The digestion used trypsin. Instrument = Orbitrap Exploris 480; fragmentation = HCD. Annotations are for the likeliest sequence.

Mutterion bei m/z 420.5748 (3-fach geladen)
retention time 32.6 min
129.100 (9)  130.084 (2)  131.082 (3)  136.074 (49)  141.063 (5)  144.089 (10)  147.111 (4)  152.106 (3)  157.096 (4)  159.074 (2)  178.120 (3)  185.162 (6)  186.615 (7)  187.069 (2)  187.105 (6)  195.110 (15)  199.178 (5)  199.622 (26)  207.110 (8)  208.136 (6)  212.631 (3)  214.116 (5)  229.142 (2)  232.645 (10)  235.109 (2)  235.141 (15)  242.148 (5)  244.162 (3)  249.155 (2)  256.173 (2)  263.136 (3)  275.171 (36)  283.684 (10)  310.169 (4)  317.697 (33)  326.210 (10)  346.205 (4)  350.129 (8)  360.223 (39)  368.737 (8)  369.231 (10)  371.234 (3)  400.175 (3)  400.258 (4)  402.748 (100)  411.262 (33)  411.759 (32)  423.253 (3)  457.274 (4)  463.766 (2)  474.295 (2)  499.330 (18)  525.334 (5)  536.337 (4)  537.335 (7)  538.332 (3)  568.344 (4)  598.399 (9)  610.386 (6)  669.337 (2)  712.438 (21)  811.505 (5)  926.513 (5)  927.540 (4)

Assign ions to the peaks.
147.111 = y1 +K, 244.162 = y2 +P, 400.258 = y3 +R, 499.330 = y4 +V, 598.399 = y5 +V, 712.438 = y6 +N, 811.505 = y7 +V, 463.766 = y8++ +D, 263.136 = b2 +VY, 129.100 = y1-H2O, 130.084 = y1-NH3, 235.141 = a2, 136.074 = imm(Y)

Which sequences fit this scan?
VYADVNVVRPK (prob. 99%)

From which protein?
Casein kinase II subunit alpha-4, chloroplastic (CKA4, O64816), residues 104 to 114 (not unique: other genes encoding it, 2).

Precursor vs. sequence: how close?
Calculated m/z 420.5751 implies an error of -0.6 ppm.

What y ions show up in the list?
y1, y2, y3, y4, y5, y6, y7 and y8.

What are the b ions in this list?
b2.